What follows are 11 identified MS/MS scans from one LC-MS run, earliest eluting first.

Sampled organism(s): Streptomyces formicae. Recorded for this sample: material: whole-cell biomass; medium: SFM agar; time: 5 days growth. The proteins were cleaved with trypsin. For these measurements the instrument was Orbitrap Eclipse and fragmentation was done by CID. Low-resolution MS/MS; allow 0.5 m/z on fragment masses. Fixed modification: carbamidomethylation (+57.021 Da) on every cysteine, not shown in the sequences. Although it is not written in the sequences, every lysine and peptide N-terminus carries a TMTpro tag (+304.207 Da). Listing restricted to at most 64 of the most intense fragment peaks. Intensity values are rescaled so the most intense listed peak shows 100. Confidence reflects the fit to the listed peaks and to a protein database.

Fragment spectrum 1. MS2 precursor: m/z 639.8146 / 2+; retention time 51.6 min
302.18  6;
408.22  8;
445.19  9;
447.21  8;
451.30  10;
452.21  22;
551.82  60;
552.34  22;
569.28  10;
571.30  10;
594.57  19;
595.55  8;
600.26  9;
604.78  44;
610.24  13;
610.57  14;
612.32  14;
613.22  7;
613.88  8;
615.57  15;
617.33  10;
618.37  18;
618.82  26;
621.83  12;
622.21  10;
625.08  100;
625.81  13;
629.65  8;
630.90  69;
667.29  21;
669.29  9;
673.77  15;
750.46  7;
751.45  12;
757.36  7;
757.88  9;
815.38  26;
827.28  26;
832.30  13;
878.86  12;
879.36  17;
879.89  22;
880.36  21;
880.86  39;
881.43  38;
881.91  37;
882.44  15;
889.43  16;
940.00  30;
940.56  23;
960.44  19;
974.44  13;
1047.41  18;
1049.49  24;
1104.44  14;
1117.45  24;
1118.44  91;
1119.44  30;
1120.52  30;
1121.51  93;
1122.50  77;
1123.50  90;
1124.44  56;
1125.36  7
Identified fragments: {"y5": 447.21, "y6": 610.24, "y7": 667.29, "y8": 827.28, "b1": 452.21, "b2": 612.32, "b3": 669.29, "b4": 832.30, "b5": 889.43, "b6": 960.44, "b7": 1047.41, "b8": 1104.44, "y3-NH3": 302.18, "p-H2O++": 630.90}
Peptide call: FCGYGASGR
How sure: highly likely
Matched intensity: 17%
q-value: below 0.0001
Residues whose order the peaks leave open: none

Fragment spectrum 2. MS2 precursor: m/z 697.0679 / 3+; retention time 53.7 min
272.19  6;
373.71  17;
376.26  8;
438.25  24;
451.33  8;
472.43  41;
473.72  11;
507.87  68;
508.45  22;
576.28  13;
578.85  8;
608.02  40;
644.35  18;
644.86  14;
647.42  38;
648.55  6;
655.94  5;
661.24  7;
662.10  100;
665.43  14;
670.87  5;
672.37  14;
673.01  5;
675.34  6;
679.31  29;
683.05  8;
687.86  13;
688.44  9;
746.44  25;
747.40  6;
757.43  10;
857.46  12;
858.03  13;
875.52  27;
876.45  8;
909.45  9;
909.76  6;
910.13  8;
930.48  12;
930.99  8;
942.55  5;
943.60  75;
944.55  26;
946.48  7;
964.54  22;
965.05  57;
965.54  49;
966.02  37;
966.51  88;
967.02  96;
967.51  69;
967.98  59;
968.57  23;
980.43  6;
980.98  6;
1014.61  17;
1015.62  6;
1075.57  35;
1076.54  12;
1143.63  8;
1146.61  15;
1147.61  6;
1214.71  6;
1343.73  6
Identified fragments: {"y2": 272.19, "y6": 943.60, "y6++": 472.43, "y7": 1014.61, "y7++": 507.87, "y8": 1143.63, "y9": 1214.71, "y9++": 608.02, "y10": 1343.73, "y10++": 672.37, "b1": 376.26, "b3": 576.28, "b4": 647.42, "b5": 746.44, "b5++": 373.71, "b6": 875.52, "b6++": 438.25, "b7": 946.48, "b7++": 473.72, "b8": 1075.57, "b9": 1146.61, "b13++": 909.45, "y12++ or y4-H2O": 757.43, "y14++ or b6-H2O": 857.46, "b4 isotope": 648.55, "b5 isotope": 747.40, "b6 isotope": 876.45, "y6 isotope": 944.55, "y7 isotope": 1015.62, "b8 isotope": 1076.54, "b9 isotope": 1147.61}
Peptide call: AAEAVEAEAPAAKPR
How sure: almost certain
Matched intensity: 42%
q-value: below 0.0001
Protein's organism: Streptomyces formicae
Residues whose order the peaks leave open: A2-E3, P10-K13, P14-R15

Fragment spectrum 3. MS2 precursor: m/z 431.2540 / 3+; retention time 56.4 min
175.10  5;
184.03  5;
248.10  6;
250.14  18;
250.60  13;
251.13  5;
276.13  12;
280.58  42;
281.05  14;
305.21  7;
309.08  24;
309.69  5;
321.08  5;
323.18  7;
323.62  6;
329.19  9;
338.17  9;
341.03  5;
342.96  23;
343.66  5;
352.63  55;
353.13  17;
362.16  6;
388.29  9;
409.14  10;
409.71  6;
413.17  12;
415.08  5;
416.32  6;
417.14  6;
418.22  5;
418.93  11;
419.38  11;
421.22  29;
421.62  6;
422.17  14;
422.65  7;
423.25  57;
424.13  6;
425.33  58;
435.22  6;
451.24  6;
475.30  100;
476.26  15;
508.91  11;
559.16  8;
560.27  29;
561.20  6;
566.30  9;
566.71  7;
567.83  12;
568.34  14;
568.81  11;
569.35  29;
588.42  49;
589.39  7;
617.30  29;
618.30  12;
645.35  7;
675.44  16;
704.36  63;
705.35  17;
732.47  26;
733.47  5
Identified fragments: {"y1": 175.10, "y2": 276.13, "y3": 423.25, "y4": 560.27, "y4++": 280.58, "y5": 617.30, "y5++": 309.08, "y6": 704.36, "y6++": 352.63, "y7++": 409.14, "b1": 362.16, "b2": 475.30, "b3": 588.42, "b4": 675.44, "b4++": 338.17, "b5": 732.47, "b7++": 508.91, "b4-H2O++": 329.19, "p-H2O+++": 425.33, "y3 isotope": 424.13, "b2 isotope": 476.26, "y4 isotope": 561.20, "b3 isotope": 589.39, "y5 isotope": 618.30, "y6 isotope": 705.35, "b5 isotope": 733.47}
Peptide call: GLISGHFTR
How sure: almost certain
Matched intensity: 64%
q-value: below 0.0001
Protein's organism: Streptomyces formicae
Residues whose order the peaks leave open: none

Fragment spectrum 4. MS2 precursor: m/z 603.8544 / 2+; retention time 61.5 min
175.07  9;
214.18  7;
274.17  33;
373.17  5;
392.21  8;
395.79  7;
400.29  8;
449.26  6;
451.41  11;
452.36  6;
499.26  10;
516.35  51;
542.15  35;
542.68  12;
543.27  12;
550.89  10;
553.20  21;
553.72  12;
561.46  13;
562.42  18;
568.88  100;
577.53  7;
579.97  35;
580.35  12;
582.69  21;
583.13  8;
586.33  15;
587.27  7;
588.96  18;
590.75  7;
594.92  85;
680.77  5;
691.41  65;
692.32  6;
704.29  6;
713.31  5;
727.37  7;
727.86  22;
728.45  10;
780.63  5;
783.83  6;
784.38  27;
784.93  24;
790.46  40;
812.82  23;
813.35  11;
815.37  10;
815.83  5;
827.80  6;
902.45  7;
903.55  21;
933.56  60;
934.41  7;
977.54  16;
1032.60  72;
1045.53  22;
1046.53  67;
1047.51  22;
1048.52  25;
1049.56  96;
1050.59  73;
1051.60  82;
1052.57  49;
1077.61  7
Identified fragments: {"y1": 175.07, "y4": 516.35, "y7": 815.37, "b1": 392.21, "b2": 449.26, "b3": 562.42, "b4": 691.41, "b5": 790.46, "b6": 903.55, "b7": 1032.60, "y3-NH3": 400.29, "y4-NH3": 499.26, "p-H2O++": 594.92, "b4 isotope": 692.32}
Peptide call: SGIEVLER
How sure: almost certain
Matched intensity: 27%
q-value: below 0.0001
Protein's organism: Streptomyces formicae
Residues whose order the peaks leave open: none

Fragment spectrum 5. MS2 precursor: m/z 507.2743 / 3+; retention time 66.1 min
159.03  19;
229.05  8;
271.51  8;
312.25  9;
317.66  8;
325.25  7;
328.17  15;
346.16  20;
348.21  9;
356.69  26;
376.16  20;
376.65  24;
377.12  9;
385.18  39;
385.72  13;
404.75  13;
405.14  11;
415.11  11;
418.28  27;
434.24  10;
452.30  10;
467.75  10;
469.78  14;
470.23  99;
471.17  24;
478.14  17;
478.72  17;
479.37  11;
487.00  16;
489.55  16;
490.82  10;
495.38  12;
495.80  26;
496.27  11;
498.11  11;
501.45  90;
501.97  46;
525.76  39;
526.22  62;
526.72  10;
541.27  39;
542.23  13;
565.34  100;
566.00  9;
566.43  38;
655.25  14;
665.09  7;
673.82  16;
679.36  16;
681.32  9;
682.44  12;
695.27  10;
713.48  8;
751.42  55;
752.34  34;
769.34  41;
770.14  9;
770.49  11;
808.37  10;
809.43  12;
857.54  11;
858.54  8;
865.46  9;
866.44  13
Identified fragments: {"y2": 312.25, "y4": 470.23, "y5": 541.27, "y6": 655.25, "y6++": 328.17, "y7++": 356.69, "y8": 769.34, "y8++": 385.18, "y9++": 478.14, "b1": 418.28, "b2": 565.34, "b3": 751.42, "b4": 808.37, "b5": 865.46, "b7++": 526.22, "b10++": 673.82, "b10-NH3++": 665.09, "p-H2O+++": 501.45, "immonium W": 159.03, "y4 isotope": 471.17, "y5 isotope": 542.23, "b3 isotope": 752.34}
Peptide call: LFWGGNAGTHR
How sure: almost certain
Matched intensity: 56%
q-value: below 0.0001
Protein's organism: Streptomyces formicae
Residues whose order the peaks leave open: G8-T9

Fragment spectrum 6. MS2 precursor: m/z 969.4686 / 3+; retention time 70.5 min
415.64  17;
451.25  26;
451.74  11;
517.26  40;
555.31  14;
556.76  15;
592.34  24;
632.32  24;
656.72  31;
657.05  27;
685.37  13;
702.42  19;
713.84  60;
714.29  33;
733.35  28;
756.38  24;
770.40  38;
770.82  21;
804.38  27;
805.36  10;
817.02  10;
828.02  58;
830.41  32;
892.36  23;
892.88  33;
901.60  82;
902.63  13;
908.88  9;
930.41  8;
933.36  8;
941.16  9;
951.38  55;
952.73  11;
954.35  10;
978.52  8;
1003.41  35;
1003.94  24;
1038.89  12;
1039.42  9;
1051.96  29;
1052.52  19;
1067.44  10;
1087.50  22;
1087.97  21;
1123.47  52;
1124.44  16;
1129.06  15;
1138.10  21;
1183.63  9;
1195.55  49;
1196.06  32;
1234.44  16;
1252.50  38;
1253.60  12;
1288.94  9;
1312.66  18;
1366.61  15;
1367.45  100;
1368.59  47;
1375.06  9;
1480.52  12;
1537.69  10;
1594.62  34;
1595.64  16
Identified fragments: {"y5": 517.26, "y6": 632.32, "y7": 733.35, "y8": 804.38, "y9": 951.38, "y11": 1123.47, "y12": 1252.50, "y13": 1367.45, "y14": 1480.52, "y15": 1537.69, "y16": 1594.62, "y20++": 1003.41, "y21++": 1038.89, "b2": 555.31, "b3": 702.42, "b4++": 415.64, "b5": 901.60, "b5++": 451.25, "b7++": 556.76, "b8": 1183.63, "b8++": 592.34, "b9": 1312.66, "b9++": 656.72, "b11++": 713.84, "b12++": 770.40, "b13++": 828.02, "b14++": 892.88, "b16++": 978.52, "b17++": 1051.96, "b18++": 1087.50, "b19++": 1138.10, "b20++": 1195.55, "b22++": 1288.94, "b24++": 1366.61, "y9-H2O": 933.36, "b19-H2O++": 1129.06, "b10++ or b3-NH3": 685.37, "b4 or y24+++": 830.41, "y8 isotope": 805.36, "b5 isotope": 902.63, "y11 isotope": 1124.44, "y12 isotope": 1253.60, "y13 isotope": 1368.59, "y16 isotope": 1595.64}
Peptide call: LHFQAPNAEGGIDEGDFATDGEGVR
How sure: almost certain
Matched intensity: 79%
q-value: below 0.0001
Protein's organism: Streptomyces formicae
Residues whose order the peaks leave open: L1-H2, P6-N7, G15-D16, G21-E22, G23-V24

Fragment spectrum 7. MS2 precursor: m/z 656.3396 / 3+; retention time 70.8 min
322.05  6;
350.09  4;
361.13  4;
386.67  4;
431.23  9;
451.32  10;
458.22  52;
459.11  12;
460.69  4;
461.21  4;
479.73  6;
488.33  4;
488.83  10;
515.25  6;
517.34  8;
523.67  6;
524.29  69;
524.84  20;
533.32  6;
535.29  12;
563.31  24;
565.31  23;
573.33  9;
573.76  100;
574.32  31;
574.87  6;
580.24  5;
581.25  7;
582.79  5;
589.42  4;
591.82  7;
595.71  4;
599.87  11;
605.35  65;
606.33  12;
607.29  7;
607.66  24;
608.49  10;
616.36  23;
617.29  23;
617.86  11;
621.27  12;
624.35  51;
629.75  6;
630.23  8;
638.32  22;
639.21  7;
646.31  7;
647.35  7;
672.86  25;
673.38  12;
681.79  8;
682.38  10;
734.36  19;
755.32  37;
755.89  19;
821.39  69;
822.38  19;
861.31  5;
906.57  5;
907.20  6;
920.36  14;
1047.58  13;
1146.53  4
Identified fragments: {"y3": 361.13, "y4": 458.22, "y5": 605.35, "y6": 734.36, "y7": 821.39, "y8": 920.36, "y8++": 460.69, "y11++": 589.42, "b2": 517.34, "b3": 646.31, "b6++": 431.23, "b7++": 488.83, "b8": 1047.58, "b8++": 524.29, "b9": 1146.53, "b9++": 573.76, "b10++": 617.29, "b11++": 681.79, "b12++": 755.32, "y11-H2O++": 580.24, "b8-H2O++": 515.25, "b11-H2O++": 672.86, "y4 isotope": 459.11, "y5 isotope": 606.33, "y7 isotope": 822.38}
Peptide call: LVESGADAVSEFPADR
How sure: almost certain
Matched intensity: 57%
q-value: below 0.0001
Protein's organism: Streptomyces formicae
Residues whose order the peaks leave open: L1-V2, S4-G5, A14-R16

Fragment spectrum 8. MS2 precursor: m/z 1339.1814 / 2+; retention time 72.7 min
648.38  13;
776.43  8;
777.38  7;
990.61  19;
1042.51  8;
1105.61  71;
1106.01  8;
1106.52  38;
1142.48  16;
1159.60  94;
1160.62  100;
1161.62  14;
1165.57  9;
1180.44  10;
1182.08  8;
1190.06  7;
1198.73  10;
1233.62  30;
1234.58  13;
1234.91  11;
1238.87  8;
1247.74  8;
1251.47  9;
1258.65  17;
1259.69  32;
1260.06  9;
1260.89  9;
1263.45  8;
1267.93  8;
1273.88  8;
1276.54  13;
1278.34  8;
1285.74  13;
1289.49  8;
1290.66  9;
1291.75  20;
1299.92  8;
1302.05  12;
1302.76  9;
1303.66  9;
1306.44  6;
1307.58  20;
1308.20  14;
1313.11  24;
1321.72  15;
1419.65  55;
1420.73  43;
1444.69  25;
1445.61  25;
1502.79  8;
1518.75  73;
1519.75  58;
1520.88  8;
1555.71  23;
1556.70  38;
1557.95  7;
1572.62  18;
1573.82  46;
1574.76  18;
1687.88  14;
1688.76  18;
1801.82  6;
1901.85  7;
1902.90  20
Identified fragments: {"y10": 1159.60, "y11": 1258.65, "y13": 1444.69, "y15": 1687.88, "y17": 1901.85, "b3": 648.38, "b4": 776.43, "b6": 990.61, "b7": 1105.61, "b8": 1233.62, "b9": 1290.66, "b10": 1419.65, "b11": 1518.75, "y14-NH3": 1555.71, "b8 isotope": 1234.58, "b10 isotope": 1420.73, "y13 isotope": 1445.61, "b11 isotope": 1519.75}
Peptide call: DVEQTLDQGEVPSTEQDTLIR
How sure: highly likely
Matched intensity: 46%
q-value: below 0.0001
Protein's organism: Streptomyces formicae
Residues whose order the peaks leave open: D1-E3, T5-L6, P12-R21

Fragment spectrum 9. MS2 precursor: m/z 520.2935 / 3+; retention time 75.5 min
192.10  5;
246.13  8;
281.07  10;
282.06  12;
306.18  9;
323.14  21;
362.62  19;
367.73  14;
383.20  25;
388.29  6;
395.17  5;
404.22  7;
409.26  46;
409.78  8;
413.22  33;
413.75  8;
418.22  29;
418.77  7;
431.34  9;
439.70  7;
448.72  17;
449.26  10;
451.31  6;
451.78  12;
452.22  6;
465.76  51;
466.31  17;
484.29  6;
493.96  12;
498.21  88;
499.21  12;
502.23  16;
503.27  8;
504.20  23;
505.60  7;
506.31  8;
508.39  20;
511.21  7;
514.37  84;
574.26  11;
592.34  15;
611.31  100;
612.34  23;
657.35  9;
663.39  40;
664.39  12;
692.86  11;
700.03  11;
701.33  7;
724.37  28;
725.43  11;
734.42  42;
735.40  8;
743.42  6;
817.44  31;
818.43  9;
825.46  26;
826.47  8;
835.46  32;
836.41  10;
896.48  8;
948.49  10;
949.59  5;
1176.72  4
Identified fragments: {"y2": 246.13, "y3": 383.20, "y3++": 192.10, "y4": 498.21, "y5": 611.31, "y5++": 306.18, "y6": 724.37, "y6++": 362.62, "y7": 825.46, "y7++": 413.22, "y8": 896.48, "y8++": 448.72, "y9++": 484.29, "b2": 592.34, "b3": 663.39, "b4": 734.42, "b4++": 367.73, "b5": 835.46, "b5++": 418.22, "b6": 948.49, "b8": 1176.72, "b9++": 657.35, "b10++": 692.86, "y7-H2O++": 404.22, "y8-H2O++": 439.70, "b2-H2O": 574.26, "b5-H2O": 817.44, "b5-H2O++": 409.26, "b6-H2O++": 465.76, "p-H2O+++": 514.37, "y4 isotope": 499.21, "y5 isotope": 612.34, "b3 isotope": 664.39, "y6 isotope": 725.43, "b4 isotope": 735.40, "b5-H2O isotope": 818.43, "y7 isotope": 826.47, "b5 isotope": 836.41, "b6 isotope": 949.59}
Peptide call: WTAATLLDHAR
How sure: almost certain
Matched intensity: 78%
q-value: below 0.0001
Protein's organism: Streptomyces formicae
Residues whose order the peaks leave open: W1-T2

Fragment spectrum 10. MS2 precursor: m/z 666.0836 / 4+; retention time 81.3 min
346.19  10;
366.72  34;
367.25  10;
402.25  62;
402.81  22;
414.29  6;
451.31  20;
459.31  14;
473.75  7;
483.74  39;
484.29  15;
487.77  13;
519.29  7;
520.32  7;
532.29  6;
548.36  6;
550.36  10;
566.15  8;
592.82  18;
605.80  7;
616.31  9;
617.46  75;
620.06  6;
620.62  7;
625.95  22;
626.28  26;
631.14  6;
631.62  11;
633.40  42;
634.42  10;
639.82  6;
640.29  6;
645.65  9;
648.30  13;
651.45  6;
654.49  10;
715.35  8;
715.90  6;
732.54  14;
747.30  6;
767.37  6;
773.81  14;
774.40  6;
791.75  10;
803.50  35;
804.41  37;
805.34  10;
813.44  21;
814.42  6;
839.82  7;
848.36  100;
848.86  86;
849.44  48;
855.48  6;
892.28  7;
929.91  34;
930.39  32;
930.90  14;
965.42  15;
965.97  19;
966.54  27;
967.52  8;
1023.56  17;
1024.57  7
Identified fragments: {"y3": 346.19, "y4": 459.31, "y6": 747.30, "y7": 804.41, "y11++": 648.30, "y15++": 848.36, "y16++": 929.91, "y17++": 965.42, "b3": 520.32, "b4": 633.40, "b5": 732.54, "b6": 803.50, "b7": 966.54, "b4 isotope": 634.42, "y7 isotope": 805.34, "b7 isotope": 967.52}
Peptide call: SGALVAYPTDSCFALGCQLGNR
How sure: highly likely
Matched intensity: 32%
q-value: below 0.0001
Protein's organism: Streptomyces formicae
Residues whose order the peaks leave open: S1-A3, P8-S11, C12-L15, C17-Q18, G20-R22

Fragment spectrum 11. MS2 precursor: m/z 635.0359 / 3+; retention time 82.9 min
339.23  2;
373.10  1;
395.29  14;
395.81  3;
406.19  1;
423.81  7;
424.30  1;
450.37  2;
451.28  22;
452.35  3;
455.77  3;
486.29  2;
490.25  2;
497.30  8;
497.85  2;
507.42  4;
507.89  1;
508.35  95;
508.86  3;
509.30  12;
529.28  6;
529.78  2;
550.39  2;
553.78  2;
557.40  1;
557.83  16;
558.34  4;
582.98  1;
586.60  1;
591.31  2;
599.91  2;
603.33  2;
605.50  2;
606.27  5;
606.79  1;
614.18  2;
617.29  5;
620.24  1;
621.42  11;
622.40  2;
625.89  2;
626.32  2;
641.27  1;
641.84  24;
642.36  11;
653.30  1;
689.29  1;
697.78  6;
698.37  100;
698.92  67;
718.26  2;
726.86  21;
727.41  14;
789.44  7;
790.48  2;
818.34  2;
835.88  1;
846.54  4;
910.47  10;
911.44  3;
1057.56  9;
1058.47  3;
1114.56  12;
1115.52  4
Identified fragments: {"y1": 451.28, "y2": 508.35, "y3": 621.42, "y5": 789.44, "y5++": 395.29, "y6": 846.54, "y6++": 423.81, "y7++": 497.30, "b6": 910.47, "b6++": 455.77, "b7": 1057.56, "b7++": 529.28, "b8": 1114.56, "b8++": 557.83, "b9++": 606.27, "b10++": 641.84, "b11++": 698.37, "b12++": 726.86, "y3-H2O": 603.33, "y1 isotope": 452.35, "y3 isotope": 622.40, "y5 isotope": 790.48, "b6 isotope": 911.44, "b7 isotope": 1058.47, "b8 isotope": 1115.52}
Peptide call: SFNTGVFGPALGK
How sure: almost certain
Matched intensity: 69%
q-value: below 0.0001
Protein's organism: Streptomyces formicae
Residues whose order the peaks leave open: S1-V6